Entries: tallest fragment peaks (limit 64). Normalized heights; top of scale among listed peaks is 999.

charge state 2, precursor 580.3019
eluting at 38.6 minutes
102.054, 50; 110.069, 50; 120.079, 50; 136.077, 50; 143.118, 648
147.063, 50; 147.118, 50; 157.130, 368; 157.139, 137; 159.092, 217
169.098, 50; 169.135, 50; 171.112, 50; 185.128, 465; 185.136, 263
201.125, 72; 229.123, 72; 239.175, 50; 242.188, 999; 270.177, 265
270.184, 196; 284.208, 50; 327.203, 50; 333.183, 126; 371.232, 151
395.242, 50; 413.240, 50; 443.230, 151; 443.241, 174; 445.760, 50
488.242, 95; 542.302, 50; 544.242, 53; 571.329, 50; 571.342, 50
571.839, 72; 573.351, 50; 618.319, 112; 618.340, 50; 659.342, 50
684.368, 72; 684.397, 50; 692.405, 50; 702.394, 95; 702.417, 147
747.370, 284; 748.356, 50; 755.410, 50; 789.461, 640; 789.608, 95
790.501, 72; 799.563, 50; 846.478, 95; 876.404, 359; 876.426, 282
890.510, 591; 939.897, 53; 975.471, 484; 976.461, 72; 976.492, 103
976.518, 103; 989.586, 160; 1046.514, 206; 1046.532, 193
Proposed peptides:
1) LAVEEWVGEK: 0.99
Modifications: none | Molecular formula: C53H82N12O17 | Cleavages seen: 7 of 9 | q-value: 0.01 | Neutral mass: 1158.589 Da
Peak assignments: y1 at 147.12 | y3 at 333.18 | y5 at 618.32 | y6 at 747.37 | y7 at 876.40 | y8 at 975.47 | y8^2+ at 488.24 | y9 at 1046.51 | b2 at 185.13 | b4 at 413.24 | b4-H2O at 395.24 | a2 at 157.13 | internal-VEEW at 544.24 | Imm-E at 102.05 | Imm-W at 159.09 | y8 isotope at 976.46

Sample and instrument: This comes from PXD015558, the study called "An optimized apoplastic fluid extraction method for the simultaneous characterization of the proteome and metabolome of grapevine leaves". The sample is from Vitis vinifera. Experimental condition: material: leaf apoplastic fluid; extract: apoplastic proteins, methanol/ammonium acetate precipitated, in-gel trypsin digest. Peptides were produced with trypsin as the protease. The instrument in this experiment was TripleTOF 6600.